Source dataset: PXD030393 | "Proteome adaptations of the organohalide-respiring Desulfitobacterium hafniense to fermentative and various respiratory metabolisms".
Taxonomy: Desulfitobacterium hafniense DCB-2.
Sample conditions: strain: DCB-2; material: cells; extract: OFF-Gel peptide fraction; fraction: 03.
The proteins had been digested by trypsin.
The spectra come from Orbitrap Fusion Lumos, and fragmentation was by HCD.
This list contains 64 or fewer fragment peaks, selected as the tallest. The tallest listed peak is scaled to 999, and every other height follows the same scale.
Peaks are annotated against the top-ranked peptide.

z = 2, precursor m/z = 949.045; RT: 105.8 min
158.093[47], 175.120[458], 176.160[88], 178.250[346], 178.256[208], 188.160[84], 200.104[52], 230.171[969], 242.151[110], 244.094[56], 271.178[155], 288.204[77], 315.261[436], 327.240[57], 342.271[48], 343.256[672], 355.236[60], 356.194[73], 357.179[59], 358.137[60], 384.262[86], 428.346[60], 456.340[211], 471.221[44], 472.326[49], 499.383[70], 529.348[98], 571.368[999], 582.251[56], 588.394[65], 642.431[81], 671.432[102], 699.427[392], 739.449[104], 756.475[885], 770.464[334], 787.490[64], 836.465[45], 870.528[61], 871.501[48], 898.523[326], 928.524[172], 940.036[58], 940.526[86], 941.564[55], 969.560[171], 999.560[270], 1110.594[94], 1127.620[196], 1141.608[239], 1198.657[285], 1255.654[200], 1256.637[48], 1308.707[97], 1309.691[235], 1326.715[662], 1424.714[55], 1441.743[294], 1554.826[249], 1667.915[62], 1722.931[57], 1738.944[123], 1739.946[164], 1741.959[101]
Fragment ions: y1 +R (175.12), y2 +L (288.20), y4 +AL (472.33), y5 +G (529.35), y6 +I (642.43), y7 +N (756.48), y8 +D (871.50), y9 +G (928.52), y10 +A (999.56), y11 +Q (1127.62), y12 +A (1198.66), y13 +Q (1326.72), y14 +D (1441.74), y15 +L (1554.83), b1 +(+229.16)-L (343.26), b2 +L (456.34), b3 +D (571.37), b4 +Q (699.43), b5 +A (770.46), b6 +Q (898.52), b7 +A (969.56), b9 +GD (1141.61), b10 +N (1255.65), y1-NH3 (158.09), y2-NH3 (271.18), y3-NH3 (384.26), y7-NH3 (739.45), y11-NH3 (1110.59), y13-H2O (1308.71), y13-NH3 (1309.69), y14-NH3 (1424.71), a1 (315.26), a2 (428.35), a4 (671.43), a6 (870.53), a7 (941.56), precursor-H2O^2 (940.04), precursor-NH3^2 (940.53), int(QA) (200.10), int(IGA) (242.15), int(DQ) (244.09), int(IGAL) (355.24), int(NIGA) (356.19), int(LDQ) (357.18), int(AGDN) (358.14), cleaved tag (230.17)
Suggested sequence: (+229.16)-LLDQAQAGDNIGALLR (confidence 99%)
Modifications: a TMT 6/10/11-plex tag on the N-terminus
Chemical formula: C79[13C]4H142N23[15N]O26
Calculated monoisotopic mass: 1896.0632 Da
Explained intensity: 86%
Bond coverage: 14 of 15
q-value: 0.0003
Protein: Elongation factor Tu (tuf, B8G1W4)
Residues whose order the peaks leave open: A13-L14